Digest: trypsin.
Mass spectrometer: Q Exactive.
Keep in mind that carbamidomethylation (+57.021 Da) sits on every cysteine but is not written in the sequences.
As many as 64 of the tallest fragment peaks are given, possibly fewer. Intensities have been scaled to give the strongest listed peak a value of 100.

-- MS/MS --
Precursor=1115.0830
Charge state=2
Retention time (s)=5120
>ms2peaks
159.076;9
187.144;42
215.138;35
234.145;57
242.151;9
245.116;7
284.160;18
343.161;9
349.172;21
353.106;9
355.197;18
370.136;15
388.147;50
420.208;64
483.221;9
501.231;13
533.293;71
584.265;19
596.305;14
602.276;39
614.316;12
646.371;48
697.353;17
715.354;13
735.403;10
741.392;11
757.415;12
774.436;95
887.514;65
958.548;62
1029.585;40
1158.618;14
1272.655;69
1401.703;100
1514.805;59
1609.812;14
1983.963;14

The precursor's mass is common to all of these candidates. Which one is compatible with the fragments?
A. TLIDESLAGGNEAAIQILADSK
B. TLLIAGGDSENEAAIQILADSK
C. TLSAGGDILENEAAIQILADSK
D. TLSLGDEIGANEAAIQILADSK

Select C (TLSAGGDILENEAAIQILADSK).

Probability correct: 0.99
Peak labels:
159.076  internal SA
187.144  a2
215.138  b2
234.145  y2
284.160  b3-H2O
343.161  internal GGDI
349.172  y3
355.197  b4-H2O
420.208  y4
533.293  y5
584.265  b7-H2O
602.276  b7
646.371  y6
697.353  b8-H2O
715.354  b8
757.415  y7-NH3
774.436  y7
887.514  y8
958.548  y9
1029.585  y10
1158.618  y11
1272.655  y12
1401.703  y13
1514.805  y14